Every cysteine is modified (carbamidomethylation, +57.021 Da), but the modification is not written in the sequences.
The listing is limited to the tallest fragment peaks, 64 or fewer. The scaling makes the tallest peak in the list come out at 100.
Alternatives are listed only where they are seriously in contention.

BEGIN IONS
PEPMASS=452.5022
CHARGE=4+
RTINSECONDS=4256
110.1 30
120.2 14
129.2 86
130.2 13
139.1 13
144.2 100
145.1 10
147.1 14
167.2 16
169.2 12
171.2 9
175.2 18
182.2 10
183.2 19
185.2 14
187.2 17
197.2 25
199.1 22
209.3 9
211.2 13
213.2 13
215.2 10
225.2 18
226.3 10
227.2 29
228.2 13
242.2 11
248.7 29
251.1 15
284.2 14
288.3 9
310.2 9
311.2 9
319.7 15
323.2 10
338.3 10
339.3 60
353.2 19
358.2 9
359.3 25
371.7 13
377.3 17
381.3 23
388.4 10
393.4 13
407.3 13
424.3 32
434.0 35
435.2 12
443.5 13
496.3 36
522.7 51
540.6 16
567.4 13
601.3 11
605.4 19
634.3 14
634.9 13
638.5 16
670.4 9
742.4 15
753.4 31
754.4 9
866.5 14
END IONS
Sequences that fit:
1. KLPEMKDVIDAAHALR, 99%
Elemental formula: C79H135N23O23S
Precursor error: -1.4 ppm
Explained intensity: 32%
Bond coverage: 11 of 15
Observed mass: 1805.980 Da
Residues whose order the peaks leave open: K1-L2, M5-V8
Fragment ions: immonium H = 110.1, y1+ = 175.2, b2-NH3+ = 225.2, b2+ = 242.2, y2+ = 288.3, b3+ = 339.3, y3+ = 359.3, y7++ = 377.3, y8++ = 434.0, y4+ = 496.3, y14+++ = 522.7, y5+ = 567.4, y6+ = 638.5, y12++ = 670.4, y7+ = 753.4, y7+ M+1 = 754.4, y8+ = 866.5

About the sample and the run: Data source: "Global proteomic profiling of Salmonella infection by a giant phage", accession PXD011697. Sample species: Salmonella phage SPN3US. Sample details: material: cells; medium: M9CA medium with glucose. Protein digestion was performed with trypsin. Source instrument: Orbitrap Fusion Lumos. MS2 resolution: low (0.5 m/z tolerance).